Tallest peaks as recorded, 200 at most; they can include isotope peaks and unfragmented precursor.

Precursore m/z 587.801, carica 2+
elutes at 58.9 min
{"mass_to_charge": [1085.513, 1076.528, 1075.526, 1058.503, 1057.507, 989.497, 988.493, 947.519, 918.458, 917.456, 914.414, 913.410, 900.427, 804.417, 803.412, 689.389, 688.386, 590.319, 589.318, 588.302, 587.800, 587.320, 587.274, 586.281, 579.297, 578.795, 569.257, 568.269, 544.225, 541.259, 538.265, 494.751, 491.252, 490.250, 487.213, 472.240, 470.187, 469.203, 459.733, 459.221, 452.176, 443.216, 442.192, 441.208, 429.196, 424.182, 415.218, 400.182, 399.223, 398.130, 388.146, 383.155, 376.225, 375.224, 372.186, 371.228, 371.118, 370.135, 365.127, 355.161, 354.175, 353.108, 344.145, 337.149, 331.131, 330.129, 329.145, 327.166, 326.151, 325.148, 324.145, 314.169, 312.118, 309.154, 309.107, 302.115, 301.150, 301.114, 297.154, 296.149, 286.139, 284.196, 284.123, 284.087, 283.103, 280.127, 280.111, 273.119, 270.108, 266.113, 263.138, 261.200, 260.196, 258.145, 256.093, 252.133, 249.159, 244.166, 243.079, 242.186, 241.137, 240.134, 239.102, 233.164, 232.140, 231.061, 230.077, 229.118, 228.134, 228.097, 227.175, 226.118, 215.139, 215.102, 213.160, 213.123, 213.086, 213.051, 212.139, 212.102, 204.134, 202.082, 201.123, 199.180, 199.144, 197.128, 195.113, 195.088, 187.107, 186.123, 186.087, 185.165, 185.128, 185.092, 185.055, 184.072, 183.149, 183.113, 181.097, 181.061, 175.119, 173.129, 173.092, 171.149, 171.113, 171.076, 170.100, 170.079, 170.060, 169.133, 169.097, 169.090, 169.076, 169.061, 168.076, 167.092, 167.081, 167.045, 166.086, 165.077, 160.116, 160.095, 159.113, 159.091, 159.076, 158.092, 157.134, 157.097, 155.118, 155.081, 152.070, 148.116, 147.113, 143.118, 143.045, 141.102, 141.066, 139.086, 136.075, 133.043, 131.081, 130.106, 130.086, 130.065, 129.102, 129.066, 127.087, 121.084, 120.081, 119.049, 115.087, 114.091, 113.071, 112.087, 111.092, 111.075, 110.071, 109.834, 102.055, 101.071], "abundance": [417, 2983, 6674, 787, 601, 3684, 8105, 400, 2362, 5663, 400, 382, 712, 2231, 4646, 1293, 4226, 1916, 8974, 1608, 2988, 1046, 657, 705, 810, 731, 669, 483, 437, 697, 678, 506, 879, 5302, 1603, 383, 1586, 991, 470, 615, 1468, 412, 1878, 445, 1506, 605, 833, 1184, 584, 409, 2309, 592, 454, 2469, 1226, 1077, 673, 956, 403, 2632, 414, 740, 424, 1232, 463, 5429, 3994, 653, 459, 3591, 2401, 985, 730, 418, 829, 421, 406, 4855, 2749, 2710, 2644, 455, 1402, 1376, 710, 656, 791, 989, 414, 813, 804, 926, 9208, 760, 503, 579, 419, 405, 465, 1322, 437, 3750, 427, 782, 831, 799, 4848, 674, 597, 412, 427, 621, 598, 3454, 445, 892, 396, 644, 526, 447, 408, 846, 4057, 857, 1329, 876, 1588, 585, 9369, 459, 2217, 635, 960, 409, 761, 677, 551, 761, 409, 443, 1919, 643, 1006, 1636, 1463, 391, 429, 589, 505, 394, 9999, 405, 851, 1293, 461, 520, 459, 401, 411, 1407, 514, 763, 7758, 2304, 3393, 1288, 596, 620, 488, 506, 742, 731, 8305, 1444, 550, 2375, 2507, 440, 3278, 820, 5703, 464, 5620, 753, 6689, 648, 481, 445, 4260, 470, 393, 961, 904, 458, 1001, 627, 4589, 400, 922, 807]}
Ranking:
- VSANDVVDDIK (99%)
Modifications: none; Monoisotopic mass: 1173.5877 Da; Bond coverage: 9 of 10; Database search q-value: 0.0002; Organism: Brugia malayi; Precursor neutral mass: 1173.587 Da; Residues whose order the peaks leave open: none
Fragment matches:
ion	m/z
y1-H2O	129.102
y1-NH3	130.086
y1-H2O M+1	130.106
internal SA-CO	131.081
internal SA-H2O	141.066
y1	147.113
y1 M+1	148.116
internal AN-CO	158.092
internal SA	159.076
a2	159.113
a2 M+1	160.116
b2-H2O	169.097
internal VV-CO	171.149
internal AN	186.087
b2	187.107
internal VV	199.144
internal DI-CO	201.123
internal ND-CO	202.082
internal DV	215.102
internal DI	229.118
internal ND	230.077
internal DD	231.061
b3-H2O	240.134
b3-H2O M+1	241.137
y2-H2O	242.186
b3	258.145
y2	260.196
y2 M+1	261.200
internal SAN	273.119
internal AND	301.114
internal AND M+1	302.115
internal DVV	314.169
internal NDV	329.145
internal VDD	330.129
internal VDD M+1	331.131
internal DDI	344.145
b4-H2O	354.175
b4-NH3	355.161
b4	372.186
y3	375.224
y3 M+1	376.225
internal SAND	388.146
internal ANDV	400.182
internal DVVD	429.196
internal VDDI	443.216
a5	459.221
b5-H2O	469.203
b5-NH3	470.187
y4-H2O	472.240
b5	487.213
y4	490.250
y4 M+1	491.252
y9^2	494.751
y10^2	538.265
b6-H2O	568.269
b6-NH3	569.257
p-H2O^2	578.795
p-H2O^2 M+1	579.297
p^2	587.800
p^2 M+1	588.302
y6	688.386
y6 M+1	689.389
y7	803.412
y7 M+1	804.417
y8-NH3	900.427
y8	917.456
y8 M+1	918.458
y9	988.493
y9 M+1	989.497
y10-H2O	1057.507
y10-NH3	1058.503
y10	1075.526
y10 M+1	1076.528

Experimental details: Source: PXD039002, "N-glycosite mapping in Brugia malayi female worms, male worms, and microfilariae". Origin (species): Brugia malayi. Sample details: material: microfilariae; time: microfilariae; treatment: PNGase F deglycosylation in 18O water; extract: total tryptic peptides (no enrichment). The peptides result from digestion with trypsin. For these measurements the instrument was Q Exactive and fragmentation was done by HCD.